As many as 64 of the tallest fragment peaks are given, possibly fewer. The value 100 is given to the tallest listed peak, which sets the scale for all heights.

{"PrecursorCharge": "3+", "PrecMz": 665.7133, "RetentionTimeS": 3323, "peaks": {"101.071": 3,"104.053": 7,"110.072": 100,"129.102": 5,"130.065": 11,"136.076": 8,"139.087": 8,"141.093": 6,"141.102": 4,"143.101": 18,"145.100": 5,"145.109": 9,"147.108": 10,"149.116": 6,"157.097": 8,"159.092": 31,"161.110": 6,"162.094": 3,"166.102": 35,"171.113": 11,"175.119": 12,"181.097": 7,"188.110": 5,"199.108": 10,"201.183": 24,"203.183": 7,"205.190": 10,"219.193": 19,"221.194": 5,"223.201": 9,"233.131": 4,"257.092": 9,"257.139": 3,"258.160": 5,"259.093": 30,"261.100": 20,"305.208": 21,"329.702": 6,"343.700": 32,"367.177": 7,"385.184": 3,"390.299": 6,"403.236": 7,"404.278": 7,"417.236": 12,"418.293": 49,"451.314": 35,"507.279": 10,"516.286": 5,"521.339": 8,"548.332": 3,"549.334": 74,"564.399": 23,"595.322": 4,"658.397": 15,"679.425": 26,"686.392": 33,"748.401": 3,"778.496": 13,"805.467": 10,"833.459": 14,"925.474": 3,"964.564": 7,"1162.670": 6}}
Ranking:
#1 [iTRAQ8plex]-IMHFPTWVDLK[iTRAQ8plex] - 99%
Formula: C81[13C]14H147N21[15N]2O21S; Theoretical neutral mass: 1994.1273 Da; Precursor error: -4.6 ppm; Bonds covered: 9 of 10; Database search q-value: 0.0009; Precursor neutral mass: 1994.118 Da
Annotation:
- y1, 451.314
- y2, 564.399
- y3, 679.425
- y4, 778.496
- y5, 964.564
- y7, 1162.670
- b1, 418.293
- b2, 549.334
- b3, 686.392
- b3^2+, 343.700
- b4, 833.459
- b4^2+, 417.236
- b6^2+, 516.286
- b6-18^2+, 507.279
- a1, 390.299
- a2, 521.339
- a3, 658.397
- a4, 805.467
- int(PT-28), 171.113
- int(PT-18), 181.097
- int(PT), 199.108
- int(PTW-18), 367.177
- int(PTW), 385.184
- imm(M), 104.053
- imm(H), 110.072
- imm(W), 159.092

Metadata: Enzyme used for proteolysis: trypsin. Spectra from Q Exactive.